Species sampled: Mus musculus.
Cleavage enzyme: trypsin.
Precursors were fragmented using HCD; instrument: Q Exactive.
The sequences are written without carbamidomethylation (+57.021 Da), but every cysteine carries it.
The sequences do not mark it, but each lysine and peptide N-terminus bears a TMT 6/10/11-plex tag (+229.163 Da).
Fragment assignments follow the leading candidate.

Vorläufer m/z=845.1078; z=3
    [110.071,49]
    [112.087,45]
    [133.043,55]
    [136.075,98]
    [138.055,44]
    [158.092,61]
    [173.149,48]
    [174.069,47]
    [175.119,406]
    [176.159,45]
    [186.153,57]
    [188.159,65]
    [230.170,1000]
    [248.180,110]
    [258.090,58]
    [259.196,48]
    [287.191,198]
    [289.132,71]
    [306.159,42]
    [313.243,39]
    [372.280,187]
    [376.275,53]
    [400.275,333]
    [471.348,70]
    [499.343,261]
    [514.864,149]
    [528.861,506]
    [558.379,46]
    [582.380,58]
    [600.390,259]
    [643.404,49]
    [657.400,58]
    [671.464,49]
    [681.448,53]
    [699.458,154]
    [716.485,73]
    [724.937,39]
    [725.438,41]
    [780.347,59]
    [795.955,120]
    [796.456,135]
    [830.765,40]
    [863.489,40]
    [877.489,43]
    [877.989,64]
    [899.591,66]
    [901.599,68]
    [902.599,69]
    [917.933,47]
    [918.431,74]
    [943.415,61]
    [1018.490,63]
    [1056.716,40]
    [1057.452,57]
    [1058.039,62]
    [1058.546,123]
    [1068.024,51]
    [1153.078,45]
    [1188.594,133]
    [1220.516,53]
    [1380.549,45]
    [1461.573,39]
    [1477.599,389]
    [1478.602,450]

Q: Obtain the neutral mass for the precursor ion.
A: Result 2532.302 Da; calc: (m/z − 1.00728) × 3.

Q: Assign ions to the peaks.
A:
* 175.12 = y1 +R
* 306.16 = y2 +M
* 780.35 = y6
* 943.42 = y7 +Y
* 1057.45 = y8 +N
* 1220.52 = y9 +Y
* 1380.55 = y10 +C
* 1477.60 = y11 +P
* 917.93 = y12 2+ +K
* 287.19 = b1 +G
* 400.28 = b2 +L
* 499.34 = b3 +V
* 600.39 = b4 +T
* 699.46 = b5 +V
* 1056.72 = b6 +K
* 528.86 = b6 2+
* 657.40 = b8 2+ +PC
* 795.96 = b10 2+ +YN
* 877.49 = b11 2+ +Y
* 1058.04 = b14 2+ +CSN
* 158.09 = y1-NH3
* 289.13 = y2-NH3
* 582.38 = b4-H2O
* 681.45 = b5-H2O
* 259.20 = a1
* 372.28 = a2
* 471.35 = a3
* 671.46 = a5
* 258.09 = int. PC
* 558.38 = int. TVK
* 112.09 = imm(R-NH3)
* 133.04 = imm(C(cam))
* 136.08 = imm(Y)
* 230.17 = intact tag
* 796.46 = b10 2+ 13C
* 877.99 = b11 2+ 13C
* 918.43 = y12 2+ 13C
* 1058.55 = b14 2+ 13C
* 1478.60 = y11 13C

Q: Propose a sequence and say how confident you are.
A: GLVTVKPCYNYCSNIMR [99%]

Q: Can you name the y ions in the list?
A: y1, y2, y6, y7, y8, y9, y10, y11 and y12.

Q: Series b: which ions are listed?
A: b1, b2, b3, b4, b5, b6, b8, b10, b11 and b14.